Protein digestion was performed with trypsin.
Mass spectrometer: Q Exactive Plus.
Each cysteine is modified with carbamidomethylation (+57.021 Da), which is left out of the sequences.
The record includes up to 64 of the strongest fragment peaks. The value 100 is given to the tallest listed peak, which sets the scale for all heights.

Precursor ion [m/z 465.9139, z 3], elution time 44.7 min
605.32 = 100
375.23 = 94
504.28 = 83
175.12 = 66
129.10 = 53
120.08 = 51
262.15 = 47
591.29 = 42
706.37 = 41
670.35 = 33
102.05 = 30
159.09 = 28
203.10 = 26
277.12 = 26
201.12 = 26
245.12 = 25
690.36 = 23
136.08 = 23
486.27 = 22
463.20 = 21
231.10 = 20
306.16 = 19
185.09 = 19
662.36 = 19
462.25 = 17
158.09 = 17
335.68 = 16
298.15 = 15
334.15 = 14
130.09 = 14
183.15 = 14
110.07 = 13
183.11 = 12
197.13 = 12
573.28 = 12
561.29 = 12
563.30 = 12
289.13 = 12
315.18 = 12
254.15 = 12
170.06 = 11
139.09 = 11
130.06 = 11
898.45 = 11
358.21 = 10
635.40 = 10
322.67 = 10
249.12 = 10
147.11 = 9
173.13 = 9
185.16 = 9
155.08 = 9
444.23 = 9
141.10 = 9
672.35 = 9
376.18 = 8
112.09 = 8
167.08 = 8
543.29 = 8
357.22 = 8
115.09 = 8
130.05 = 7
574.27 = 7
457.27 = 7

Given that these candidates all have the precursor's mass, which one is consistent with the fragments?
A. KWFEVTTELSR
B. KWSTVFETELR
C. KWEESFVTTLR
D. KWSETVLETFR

A, sequence KWFEVTTELSR. Compare the matched b and y ions: 11 for A, 3 for B, 5 for C and 3 for D.

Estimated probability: 0.99
Annotation: 102.05 is immonium E, 112.09 is immonium R-NH3, 120.08 is immonium F, 158.09 is b2^2+, 159.09 is immonium W, 173.13 is VT-CO internal, 175.12 is y1, 183.11 is VT-H2O internal, 185.09 is TT-H2O internal, 201.12 is VT internal, 203.10 is TT internal, 231.10 is TE internal, 245.12 is y2-NH3, 249.12 is FE-CO internal, 262.15 is y2, 277.12 is FE internal, 298.15 is b2-NH3, 306.16 is WF-CO internal, 315.18 is b2, 334.15 is WF internal, 357.22 is y3-H2O, 358.21 is y3-NH3, 375.23 is y3, 376.18 is FEV internal, 462.25 is b3, 463.20 is WFE internal, 486.27 is y4-H2O, 504.28 is y4, 563.30 is a4, 573.28 is b4-H2O, 574.27 is b4-NH3, 591.29 is b4, 605.32 is y5, 672.35 is b5-H2O, 690.36 is b5, 706.37 is y6